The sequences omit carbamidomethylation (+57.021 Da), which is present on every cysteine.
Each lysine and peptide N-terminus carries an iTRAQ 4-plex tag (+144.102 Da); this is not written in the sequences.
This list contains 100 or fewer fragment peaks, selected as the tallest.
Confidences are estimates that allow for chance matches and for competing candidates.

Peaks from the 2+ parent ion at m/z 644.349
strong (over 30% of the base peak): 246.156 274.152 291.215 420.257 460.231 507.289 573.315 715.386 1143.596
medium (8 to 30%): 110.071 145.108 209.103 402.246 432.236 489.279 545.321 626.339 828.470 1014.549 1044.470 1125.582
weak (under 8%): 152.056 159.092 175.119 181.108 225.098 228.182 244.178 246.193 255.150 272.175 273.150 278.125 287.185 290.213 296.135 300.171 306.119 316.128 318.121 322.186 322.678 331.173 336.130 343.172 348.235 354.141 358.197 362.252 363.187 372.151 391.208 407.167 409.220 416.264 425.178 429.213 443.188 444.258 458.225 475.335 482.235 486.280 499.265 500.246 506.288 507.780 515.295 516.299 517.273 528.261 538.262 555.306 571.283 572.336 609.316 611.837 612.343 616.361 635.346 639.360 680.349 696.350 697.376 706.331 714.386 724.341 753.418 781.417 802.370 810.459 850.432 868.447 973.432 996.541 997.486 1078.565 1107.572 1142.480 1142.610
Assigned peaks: 291.215 -> y1 +K, 420.257 -> y2 +E, 507.289 -> y3 +S, 322.678 -> y4++ +H, 715.386 -> y5 +A, 358.197 -> y5++, 828.470 -> y6 +I, 1014.549 -> y7 +W, 507.780 -> y7++, 274.152 -> b1 +E, 460.231 -> b2 +W, 573.315 -> b3 +I, 781.417 -> b5 +AH, 391.208 -> b5++, 868.447 -> b6 +S, 997.486 -> b7 +E, 402.246 -> y2-H2O, 489.279 -> y3-H2O, 697.376 -> y5-H2O, 810.459 -> y6-H2O, 996.541 -> y7-H2O, 499.265 -> y7-NH3++, 555.306 -> b3-H2O, 626.339 -> b4-H2O, 850.432 -> b6-H2O, 246.156 -> a1, 432.236 -> a2, 545.321 -> a3, 753.418 -> a5, 635.346 -> p-H2O++, 181.108 -> internal AH-CO, 209.103 -> internal AH, 225.098 -> internal HS, 272.175 -> internal WI-CO, 278.125 -> internal AHS-H2O, 296.135 -> internal AHS, 300.171 -> internal WI, 322.186 -> internal IAH, 336.130 -> internal HSE-H2O, 354.141 -> internal HSE, 409.220 -> internal IAHS, 425.178 -> internal AHSE, 110.071 -> immonium H, 159.092 -> immonium W, 145.108 -> cleaved tag
What it could be:
* EWIAHSEK: almost certain
Mods: only the fixed ones
Chemical formula: C53[13C]6H90N14[15N]2O16
Calculated mass: 1286.6863 Da
Intensity explained: 79%
Protein: Sperm acrosome-associated protein 9 (Spaca9, Q7TPM5)
Position in protein: 150-157
Residues the ladder does not order: none

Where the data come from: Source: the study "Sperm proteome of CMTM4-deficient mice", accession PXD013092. The sample comes from Mus musculus. Sample details: material: sperm; itraq mix: Cmtm4 knockout and wild type. The proteins underwent trypsin digestion. The measurements were made on Q Exactive.